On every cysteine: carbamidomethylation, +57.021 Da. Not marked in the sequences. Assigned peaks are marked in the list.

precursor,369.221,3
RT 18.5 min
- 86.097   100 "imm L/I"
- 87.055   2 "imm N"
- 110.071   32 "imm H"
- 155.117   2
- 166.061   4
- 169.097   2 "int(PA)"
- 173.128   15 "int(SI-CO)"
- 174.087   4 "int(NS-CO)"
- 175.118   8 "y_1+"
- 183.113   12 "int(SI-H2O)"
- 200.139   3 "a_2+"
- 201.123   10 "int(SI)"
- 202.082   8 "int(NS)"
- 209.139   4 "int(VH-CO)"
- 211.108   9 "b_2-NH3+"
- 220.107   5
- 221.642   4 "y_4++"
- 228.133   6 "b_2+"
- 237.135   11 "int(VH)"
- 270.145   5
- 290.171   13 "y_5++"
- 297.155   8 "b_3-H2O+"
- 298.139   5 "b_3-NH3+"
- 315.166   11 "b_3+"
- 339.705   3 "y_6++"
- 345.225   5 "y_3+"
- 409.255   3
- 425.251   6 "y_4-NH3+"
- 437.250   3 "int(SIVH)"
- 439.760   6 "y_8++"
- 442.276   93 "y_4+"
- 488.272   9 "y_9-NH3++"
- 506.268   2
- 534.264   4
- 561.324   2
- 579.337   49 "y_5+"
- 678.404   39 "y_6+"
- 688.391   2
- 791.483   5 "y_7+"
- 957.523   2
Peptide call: LNSIVHPAVR - very strong, 99%
PTMs: none
Molecular formula: C49H84N16O13
Monoisotopic mass: 1104.6404 Da
Intensity explained: 94%
Backbone bonds with an ion: 7 of 9
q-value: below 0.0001
Organism: Sordaria macrospora
Residues the ladder does not order: L1-N2, A8-V9

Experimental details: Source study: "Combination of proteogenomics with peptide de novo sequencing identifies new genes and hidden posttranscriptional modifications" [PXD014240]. The sample is from Sordaria macrospora. Conditions of this sample: strain: R19027 (wild type); genotype: wild type; genome: PRJNA391581; material: mycelium; time: 7 days; medium: BMM liquid medium; method: trypsin digestion, pH 8. The digest was prepared with trypsin.